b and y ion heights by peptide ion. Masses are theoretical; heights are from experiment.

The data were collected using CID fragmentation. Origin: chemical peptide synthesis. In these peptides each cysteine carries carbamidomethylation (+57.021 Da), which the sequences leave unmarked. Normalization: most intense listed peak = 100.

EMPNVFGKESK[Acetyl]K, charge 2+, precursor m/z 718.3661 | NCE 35
317.218/2% <y2+>
404.250/5% <y3+>
533.293/3% <y4+>
539.798/1% <y9++>
571.254/4% <b5+>
588.325/100% <y10++>
645.313/2% <b11++>
653.845/19% <y11++>
661.388/3% <y5+>
865.478/24% <y7+>
964.546/4% <y8+>
1032.482/2% <b9+>
1078.589/2% <y9+>
1175.642/10% <y10+>
1289.620/4% <b11+>

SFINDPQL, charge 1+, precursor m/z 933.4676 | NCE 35
348.192/2% <b3+>
357.213/100% <y3+>
472.240/14% <y4+>
577.262/20% <b5+>
586.283/16% <y5+>
674.314/9% <b6+>
699.367/18% <y6+>
802.373/48% <b7+>
846.436/1% <y7+>

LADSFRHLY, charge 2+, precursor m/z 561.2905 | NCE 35
182.081/14% <y1+>
185.128/3% <b2+>
294.666/2% <y4++>
295.165/9% <y2+>
300.155/5% <b3+>
345.682/1% <b6++>
368.200/3% <y5++>
387.187/5% <b4+>
411.716/9% <y6++>
414.212/25% <b7++>
432.224/4% <y3+>
469.230/29% <y7++>
470.754/100% <b8++>
504.749/21% <y8++>
534.256/4% <b5+>
588.325/6% <y4+>
690.357/6% <b6+>
735.394/7% <y5+>
822.426/10% <y6+>
827.416/33% <b7+>
937.453/15% <y7+>
940.500/16% <b8+>
1008.490/2% <y8+>

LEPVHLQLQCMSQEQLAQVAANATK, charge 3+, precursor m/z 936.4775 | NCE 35
319.198/4% <y3+>
340.187/1% <b3+>
409.232/2% <b7++>
433.241/16% <y4+>
465.774/2% <b8++>
504.278/40% <y5+>
529.803/1% <b9++>
557.814/2% <y11++>
575.315/60% <y6+>
576.314/18% <b5+>
609.819/9% <b10++>
622.336/1% <y12++>
674.383/43% <y7+>
675.339/20% <b11++>
686.365/7% <y13++>
689.398/2% <b6+>
718.855/7% <b12++>
729.881/4% <y14++>
782.884/10% <b13++>
802.442/50% <y8+>
817.457/16% <b7+>
847.405/23% <b14++>
873.479/100% <y9+>
875.417/29% <y16++>
911.435/49% <b15++>
930.541/4% <b8+>
967.977/78% <b16++>
986.563/39% <y10+>
995.988/15% <y18++>
1003.495/49% <b17++>
1058.599/30% <b9+>
1060.017/21% <y19++>
1067.525/39% <b18++>
1114.621/22% <y11+>
1116.559/54% <y20++>
1152.577/78% <b20++>
1185.089/12% <y21++>
1188.096/45% <b21++>
1218.630/5% <b10+>
1243.664/18% <y12+>
1245.117/30% <b22++>
1280.636/34% <b23++>
1283.149/23% <y23++>
1331.160/23% <b24++>
1349.670/6% <b11+>
1371.723/4% <y13+>
1436.703/2% <b12+>
1458.755/2% <y14+>
1564.761/6% <b13+>
1693.804/4% <b14+>
1934.946/2% <b16+>

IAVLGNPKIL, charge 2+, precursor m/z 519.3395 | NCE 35
185.128/9% <b2+>
245.186/17% <y2+>
284.197/13% <b3+>
373.281/2% <y3+>
397.281/22% <b4+>
427.279/18% <y8++>
454.302/100% <b5+>
462.797/17% <y9++>
470.334/7% <y4+>
568.345/6% <b6+>
584.377/6% <y5+>
641.398/25% <y6+>
665.398/4% <b7+>
754.482/16% <y7+>
793.493/23% <b8+>
853.551/12% <y8+>
906.577/18% <b9+>
924.588/5% <y9+>

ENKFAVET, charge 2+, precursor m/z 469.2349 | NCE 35
244.093/5% <b2+>
249.108/100% <y2+>
348.177/33% <y3+>
372.188/3% <b3+>
404.714/5% <y7++>
409.706/62% <b7++>
419.214/26% <y4+>
519.256/5% <b4+>
566.282/18% <y5+>
590.293/15% <b5+>
689.362/51% <b6+>
694.377/18% <y6+>
818.404/54% <b7+>

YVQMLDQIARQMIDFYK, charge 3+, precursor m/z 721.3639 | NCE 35
263.139/6% <b2+>
391.198/6% <b3+>
457.245/6% <y3+>
522.238/3% <b4+>
550.781/8% <y8++>
572.271/5% <y4+>
586.300/9% <y9++>
609.819/5% <b10++>
635.322/5% <b5+>
642.842/5% <y10++>
673.848/9% <b11++>
685.356/11% <y5+>
706.871/6% <y11++>
739.368/3% <b12++>
750.349/2% <b6+>
764.385/21% <y12++>
795.910/2% <b13++>
816.396/2% <y6+>
820.927/21% <y13++>
853.424/3% <b14++>
878.408/2% <b7+>
886.447/43% <y14++>
926.958/1% <b15++>
944.455/5% <y7+>
950.476/100% <y15++>
991.492/2% <b8+>
1000.011/5% <y16++>
1008.490/2% <b16++>

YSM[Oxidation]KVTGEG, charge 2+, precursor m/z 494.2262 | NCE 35
205.082/4% <y2+>
251.103/14% <b2+>
262.103/7% <y3+>
313.154/3% <b5++>
363.151/18% <y4+>
369.179/3% <y7++>
392.189/5% <b7++>
398.138/8% <b3+>
412.695/15% <y8++>
456.710/100% <b8++>
462.219/20% <y5+>
526.233/8% <b4+>
590.314/16% <y6+>
625.301/34% <b5+>
726.349/28% <b6+>
737.350/35% <y7+>
783.371/9% <b7+>
824.382/18% <y8+>
912.413/1% <b8+>

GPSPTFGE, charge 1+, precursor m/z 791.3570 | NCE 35
339.166/1% <b4+>
352.150/8% <y3+>
440.214/5% <b5+>
453.198/1% <y4+>
550.251/100% <y5+>
587.282/34% <b6+>
637.283/11% <y6+>
644.304/13% <b7+>

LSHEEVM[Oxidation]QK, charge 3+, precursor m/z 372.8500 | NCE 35
147.113/1% <y1+>
201.123/2% <b2+>
211.607/2% <y3++>
261.141/2% <y4++>
275.171/5% <y2+>
298.637/4% <b5++>
325.663/2% <y5++>
338.182/4% <b3+>
348.172/5% <b6++>
390.184/2% <y6++>
421.689/1% <b7++>
422.207/21% <y3+>
458.713/7% <y7++>
502.229/100% <y8++>
521.275/7% <y4+>
596.267/4% <b5+>
695.336/1% <b6+>
779.360/2% <y6+>

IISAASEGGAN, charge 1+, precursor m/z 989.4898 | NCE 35
447.183/6% <y5+>
456.282/5% <b5+>
534.215/7% <y6+>
605.253/7% <y7+>
672.356/15% <b7+>
729.378/14% <b8+>
763.322/17% <y9+>
786.399/22% <b9+>
857.436/100% <b10+>

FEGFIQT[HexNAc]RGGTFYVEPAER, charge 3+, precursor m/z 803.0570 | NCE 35
277.118/12% <b2+>
334.140/6% <b3+>
375.199/2% <y3+>
432.217/2% <y7++>
472.251/49% <y4+>
481.208/9% <b4+>
505.751/9% <y8++>
556.275/18% <y9++>
591.793/4% <b8++>
594.292/9% <b5+>
601.294/54% <y5+>
613.296/7% <y11++>
620.304/5% <b9++>
648.815/5% <b10++>
691.347/11% <y12++>
699.338/4% <b11++>
700.362/57% <y6+>
722.351/14% <b6+>
772.873/15% <b12++>
843.410/16% <y13++>
854.404/4% <b13++>
863.426/58% <y7+>
903.938/6% <b14++>
907.439/45% <y14++>
963.981/23% <y15++>
968.460/5% <b15++>
1010.494/17% <y8+>
1016.986/2% <b16++>
1037.516/7% <y16++>
1052.505/3% <b17++>
1066.026/100% <y17++>
1111.542/7% <y9+>
1117.026/2% <b18++>
1130.548/3% <y18++>
1168.563/3% <y10+>
1225.585/2% <y11+>
1296.622/3% <b10+>
1397.670/2% <b11+>

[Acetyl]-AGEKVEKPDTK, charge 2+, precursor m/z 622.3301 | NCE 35
248.160/43% <y2+>
300.119/4% <b3+>
328.666/2% <b6++>
363.187/2% <y3+>
408.727/1% <y7++>
428.214/5% <b4+>
460.240/30% <y4+>
472.774/10% <y8++>
498.753/14% <b9++>
527.282/37% <b5+>
537.295/6% <y9++>
549.277/7% <b10++>
565.806/12% <y10++>
588.335/27% <y5+>
656.325/31% <b6+>
717.378/26% <y6+>
784.420/20% <b7+>
816.446/40% <y7+>
881.473/1% <b8+>
944.541/8% <y8+>
996.500/100% <b9+>
1097.547/5% <b10+>